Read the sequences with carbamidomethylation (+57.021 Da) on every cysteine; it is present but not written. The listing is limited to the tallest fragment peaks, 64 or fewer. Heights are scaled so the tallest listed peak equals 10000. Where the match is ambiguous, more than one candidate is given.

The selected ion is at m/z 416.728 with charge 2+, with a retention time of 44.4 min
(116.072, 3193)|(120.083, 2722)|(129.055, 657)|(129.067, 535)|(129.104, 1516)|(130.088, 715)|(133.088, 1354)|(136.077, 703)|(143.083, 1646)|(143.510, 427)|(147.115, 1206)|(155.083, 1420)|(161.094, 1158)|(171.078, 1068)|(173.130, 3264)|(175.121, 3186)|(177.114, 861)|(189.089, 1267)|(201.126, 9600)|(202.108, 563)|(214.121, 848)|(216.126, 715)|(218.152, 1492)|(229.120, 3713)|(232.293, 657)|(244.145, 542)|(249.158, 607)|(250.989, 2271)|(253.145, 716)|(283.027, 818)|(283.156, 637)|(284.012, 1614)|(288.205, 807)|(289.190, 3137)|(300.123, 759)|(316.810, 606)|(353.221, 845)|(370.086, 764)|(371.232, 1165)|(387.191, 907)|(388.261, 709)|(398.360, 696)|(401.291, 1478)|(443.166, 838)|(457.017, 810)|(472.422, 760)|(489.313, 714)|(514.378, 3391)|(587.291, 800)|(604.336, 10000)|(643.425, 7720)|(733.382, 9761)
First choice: VEDTVAAK (99%)
PTMs: none; Chemical formula: C35H61N9O14; Monoisotopic mass: 831.4338 Da; Matched intensity: 47%; Source protein: Ketimine reductase mu-crystallin (CRYM, Q14894); Position in protein: 297-304; Measured neutral mass: 831.441 Da; Order not shown by the fragments: none
Fragment assignments: 129.104 y1-H2O | 130.088 y1-NH3 | 143.083 int AA | 147.115 y1 | 201.126 a2 | 218.152 y2 | 229.120 b2 | 289.190 y3 | 371.232 y4-NH3 | 387.191 int DTVA | 388.261 y4 | 489.313 y5 | 604.336 y6 | 733.382 y7

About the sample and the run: The sample was obtained from Homo sapiens. Precursors were fragmented using HCD.